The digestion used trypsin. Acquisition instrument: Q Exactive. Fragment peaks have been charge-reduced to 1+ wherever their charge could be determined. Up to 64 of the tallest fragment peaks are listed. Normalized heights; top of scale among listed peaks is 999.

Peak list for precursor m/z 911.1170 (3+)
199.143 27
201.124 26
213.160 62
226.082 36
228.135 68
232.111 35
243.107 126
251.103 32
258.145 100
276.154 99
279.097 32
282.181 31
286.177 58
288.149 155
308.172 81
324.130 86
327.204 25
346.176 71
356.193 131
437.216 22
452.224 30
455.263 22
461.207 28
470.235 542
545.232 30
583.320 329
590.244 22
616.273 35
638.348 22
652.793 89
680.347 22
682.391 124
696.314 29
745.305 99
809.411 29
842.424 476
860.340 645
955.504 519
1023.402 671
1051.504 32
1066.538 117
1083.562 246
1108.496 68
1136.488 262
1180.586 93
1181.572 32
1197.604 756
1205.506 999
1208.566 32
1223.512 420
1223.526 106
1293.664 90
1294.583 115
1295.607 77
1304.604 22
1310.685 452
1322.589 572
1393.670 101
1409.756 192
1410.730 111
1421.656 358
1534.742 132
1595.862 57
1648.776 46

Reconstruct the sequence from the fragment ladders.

Since the precursor at m/z 911.1170 has charge 3+, its neutral mass is 2730.329 Da.

y ladder from the C-terminus, baseline water + proton = 19.018:
y2 276.154: +257.136 = a gap that fits A + W, or E + K, or R + T (order open)
y3 470.235: +194.081 = H(+57.02)
y4 583.320: +113.085 = L/I
y5 682.391: +99.071 = V
y6 842.424: +160.033 = C(+57.02)
y7 955.504: +113.080 = L/I
y8 1083.562: +128.058 = Q
y9 1197.604: +114.042 = N
y10 1310.685: +113.081 = L/I
y11 1409.756: +99.071 = V
y13 1595.862: +186.106 = a gap that fits S + V (order open)
Beyond the last y ion, up to the whole peptide (MH+): 1135.47 = a gap (residues unknown)

b-ion series, N-terminus onward, starting at 1.007 (a proton):
b2 288.149: +287.142 = a gap that fits M + R, or T + W (order open)
b4 545.232: +257.083 = a gap that fits C(+57.02) + P, or E + Q (order open)
b5 616.273: +71.041 = A
b6 745.305: +129.032 = E
b7 860.340: +115.035 = D
b8 1023.402: +163.062 = Y
b9 1136.488: +113.086 = L/I
b10 1223.512: +87.024 = S
b11 1322.589: +99.077 = V
b12 1421.656: +99.067 = V
b13 1534.742: +113.086 = L/I
b14 1648.776: +114.034 = N

The steps fix (287.142 Da)(257.083 Da)AEDYLSVVLNQLC(+57.02)VLH(+57.02)(257.136 Da), where a mass stands for residues that they leave open. Mass does not tell L from I, so L stands for either.

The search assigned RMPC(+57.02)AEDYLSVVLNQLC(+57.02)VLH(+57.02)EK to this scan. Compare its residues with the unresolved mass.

287.142 Da is RM, whose residues add up to 287.142.
257.083 Da is PC(+57.02), whose residues add up to 257.083.
257.136 Da is EK, whose residues add up to 257.138.
Total: 2730.329 Da calculated, 2730.329 Da from the precursor.

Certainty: 0.90
Marked peaks:
199.143 internal VV
201.124 internal LS
213.160 internal VL
228.135 internal LN
243.107 internal NQ
251.103 internal DY-CO
258.145 y2-H2O
276.154 y2
279.097 internal DY
286.177 internal SVV
288.149 b2
308.172 internal LH(+57.02)
324.130 internal H(+57.02)E
327.204 internal VLN
356.193 internal LNQ
437.216 internal LH(+57.02)E
452.224 y3-H2O
455.263 internal VLNQ
470.235 y3
545.232 b4
583.320 y4
616.273 b5
652.793 b11-H2O^2
682.391 y5
745.305 b6
842.424 y6
860.340 b7
955.504 y7
1023.402 b8
1066.538 y8-NH3
1083.562 y8
1108.496 a9
1136.488 b9
1180.586 y9-NH3
1197.604 y9
1205.506 b10-H2O
1223.512 b10
1293.664 y10-NH3
1294.583 a11
1310.685 y10
1322.589 b11
1409.756 y11
1421.656 b12
1534.742 b13
1595.862 y13
1648.776 b14